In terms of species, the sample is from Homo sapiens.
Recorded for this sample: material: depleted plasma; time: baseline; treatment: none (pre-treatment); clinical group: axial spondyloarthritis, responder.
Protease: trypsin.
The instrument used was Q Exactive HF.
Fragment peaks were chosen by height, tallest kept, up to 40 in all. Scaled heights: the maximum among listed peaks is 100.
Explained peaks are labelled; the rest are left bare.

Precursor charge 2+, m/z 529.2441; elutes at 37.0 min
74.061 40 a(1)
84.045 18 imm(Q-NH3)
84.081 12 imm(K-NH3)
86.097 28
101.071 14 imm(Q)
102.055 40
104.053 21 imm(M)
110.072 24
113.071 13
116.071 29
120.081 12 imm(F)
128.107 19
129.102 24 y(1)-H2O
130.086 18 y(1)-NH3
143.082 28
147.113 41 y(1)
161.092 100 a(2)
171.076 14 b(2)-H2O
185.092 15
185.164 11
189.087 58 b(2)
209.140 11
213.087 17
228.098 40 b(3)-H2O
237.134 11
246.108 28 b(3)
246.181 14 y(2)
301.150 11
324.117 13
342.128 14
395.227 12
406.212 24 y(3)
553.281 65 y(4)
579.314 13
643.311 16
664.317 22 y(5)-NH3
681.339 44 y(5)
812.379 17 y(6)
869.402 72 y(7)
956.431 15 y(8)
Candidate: TSGMQFC(+57.02)VK (confidence 0.99)
PTMs: carbamidomethylation on C7
Elemental formula: C44H72N12O14S2
Calculated monoisotopic mass: 1056.4732 Da
Bond coverage: 8 of 8
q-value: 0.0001
Protein match: Complement C5 (C5, P01031)
Position in protein: 850-858
Residues whose order the peaks leave open: none